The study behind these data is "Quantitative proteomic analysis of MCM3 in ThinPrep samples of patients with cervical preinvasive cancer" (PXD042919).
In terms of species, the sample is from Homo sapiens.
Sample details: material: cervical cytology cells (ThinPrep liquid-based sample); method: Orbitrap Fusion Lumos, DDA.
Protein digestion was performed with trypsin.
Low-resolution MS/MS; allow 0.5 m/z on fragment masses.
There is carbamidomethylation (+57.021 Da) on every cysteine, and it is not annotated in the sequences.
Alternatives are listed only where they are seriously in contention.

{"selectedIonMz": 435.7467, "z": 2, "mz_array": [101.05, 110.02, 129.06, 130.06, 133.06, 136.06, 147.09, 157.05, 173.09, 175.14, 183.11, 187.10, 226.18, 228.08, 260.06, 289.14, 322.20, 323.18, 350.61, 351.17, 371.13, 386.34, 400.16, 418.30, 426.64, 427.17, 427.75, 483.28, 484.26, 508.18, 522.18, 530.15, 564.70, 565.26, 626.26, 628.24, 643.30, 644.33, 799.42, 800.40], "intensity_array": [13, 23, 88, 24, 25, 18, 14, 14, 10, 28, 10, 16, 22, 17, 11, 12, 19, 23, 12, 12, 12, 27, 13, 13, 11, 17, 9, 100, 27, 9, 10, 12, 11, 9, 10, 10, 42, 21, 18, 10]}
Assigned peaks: 147.09 y1; 289.14 y2; 386.34 y3; 483.28 y4; 643.30 y5; 322.20 y5^2; 799.42 y7; 400.16 y7^2; 129.06 b2; 228.08 b3; 101.05 a2; 426.64 prec-H2O^2; 484.26 y4 M+1; 644.33 y5 M+1; 800.40 y7 M+1
Leading candidate: AGVCPPK[Methyl]K (90%)
Modifications: methylation on K7
Chemical formula: C38H67N11O10S
Organism: Homo sapiens
Observed mass: 869.479 Da